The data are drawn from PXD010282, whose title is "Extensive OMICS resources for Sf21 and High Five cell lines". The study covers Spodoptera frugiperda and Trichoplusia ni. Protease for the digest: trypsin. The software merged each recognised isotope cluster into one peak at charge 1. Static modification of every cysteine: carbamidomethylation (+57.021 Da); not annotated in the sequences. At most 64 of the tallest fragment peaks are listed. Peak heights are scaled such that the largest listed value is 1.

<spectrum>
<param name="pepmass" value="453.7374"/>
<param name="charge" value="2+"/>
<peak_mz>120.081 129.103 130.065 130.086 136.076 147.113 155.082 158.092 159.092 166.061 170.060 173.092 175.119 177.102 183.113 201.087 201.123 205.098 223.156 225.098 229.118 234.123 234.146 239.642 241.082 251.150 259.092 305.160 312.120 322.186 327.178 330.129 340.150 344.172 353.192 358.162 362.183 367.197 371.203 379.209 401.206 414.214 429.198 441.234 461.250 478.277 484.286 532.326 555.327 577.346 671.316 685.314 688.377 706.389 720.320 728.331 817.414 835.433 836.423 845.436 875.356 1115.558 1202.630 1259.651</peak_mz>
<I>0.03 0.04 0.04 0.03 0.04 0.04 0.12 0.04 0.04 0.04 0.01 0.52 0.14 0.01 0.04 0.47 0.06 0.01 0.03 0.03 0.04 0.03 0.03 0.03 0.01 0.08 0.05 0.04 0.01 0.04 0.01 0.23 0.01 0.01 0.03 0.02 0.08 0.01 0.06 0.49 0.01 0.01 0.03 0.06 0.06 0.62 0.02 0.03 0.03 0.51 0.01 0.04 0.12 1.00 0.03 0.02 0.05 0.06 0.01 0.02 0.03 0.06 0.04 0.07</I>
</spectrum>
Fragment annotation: 175.119 -> y1, 322.186 -> y2, 379.209 -> y3, 478.277 -> y4, 239.642 -> y4++, 577.346 -> y5, 706.389 -> y6, 835.433 -> y7, 201.087 -> b2, 330.129 -> b3, 429.198 -> b4, 158.092 -> y1-NH3, 305.160 -> y2-NH3, 362.183 -> y3-NH3, 461.250 -> y4-NH3, 688.377 -> y6-H2O, 817.414 -> y7-H2O, 312.120 -> b3-H2O, 173.092 -> a2, 401.206 -> a4, 177.102 -> internal-GF-CO, 201.123 -> internal-EV-CO, 205.098 -> internal-GF, 229.118 -> internal-EV, 241.082 -> internal-EE-H2O, 259.092 -> internal-EE, 340.150 -> internal-EEV-H2O, 358.162 -> internal-EEV, 120.081 -> imm. F
Candidate: AEEVVGFR
P(correct): 99%
Runners-up: none found
Error: -0.5 ppm
Protein: SH3 and multiple ankyrin repeat domains protein 3 (LOC113501644, A0A7E5WDW5)
Protein's organism: Trichoplusia ni
Measured neutral mass: 905.460 Da
Stretches of unproven order: none